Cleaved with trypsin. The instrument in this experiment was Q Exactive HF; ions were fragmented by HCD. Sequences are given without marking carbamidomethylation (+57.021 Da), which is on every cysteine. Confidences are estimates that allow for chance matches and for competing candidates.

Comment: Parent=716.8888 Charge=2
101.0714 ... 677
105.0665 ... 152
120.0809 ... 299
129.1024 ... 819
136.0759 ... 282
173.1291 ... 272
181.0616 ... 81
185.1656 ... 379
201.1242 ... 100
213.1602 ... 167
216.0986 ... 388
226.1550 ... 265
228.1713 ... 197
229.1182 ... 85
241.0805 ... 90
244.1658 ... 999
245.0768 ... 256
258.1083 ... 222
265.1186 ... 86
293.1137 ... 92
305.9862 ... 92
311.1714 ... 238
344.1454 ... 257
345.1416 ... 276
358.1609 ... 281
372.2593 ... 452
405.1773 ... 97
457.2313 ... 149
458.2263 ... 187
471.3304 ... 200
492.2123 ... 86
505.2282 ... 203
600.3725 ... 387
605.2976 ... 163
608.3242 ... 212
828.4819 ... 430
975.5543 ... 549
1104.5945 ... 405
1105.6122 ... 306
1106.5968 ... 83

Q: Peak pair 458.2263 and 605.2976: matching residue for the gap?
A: Between the peaks lies a gap of 147.0713, matching phenylalanine (F), for which the residue mass is 147.0684.

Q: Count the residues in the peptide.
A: Residue count: 12.

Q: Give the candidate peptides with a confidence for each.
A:
* LSQEFIDEVKPK (99%)

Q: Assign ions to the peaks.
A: 101.0714 -> Q immonium, 120.0809 -> F immonium, 129.1024 -> y1-H2O, 173.1291 -> a2, 201.1242 -> b2, 216.0986 -> internal SQ, 226.1550 -> y2-H2O, 228.1713 -> internal VK, 229.1182 -> internal ID, 244.1658 -> y2, 245.0768 -> internal DE, 258.1083 -> internal QE, 311.1714 -> b3-H2O, 344.1454 -> internal DEV, 345.1416 -> internal SQE, 358.1609 -> internal IDE, 372.2593 -> y3, 405.1773 -> internal QEF, 457.2313 -> internal IDEV, 458.2263 -> b4, 471.3304 -> y4, 492.2123 -> internal SQEF, 505.2282 -> internal EFID, 600.3725 -> y5, 605.2976 -> b5, 608.3242 -> y10-NH3 2+, 828.4819 -> y7, 975.5543 -> y8, 1104.5945 -> y9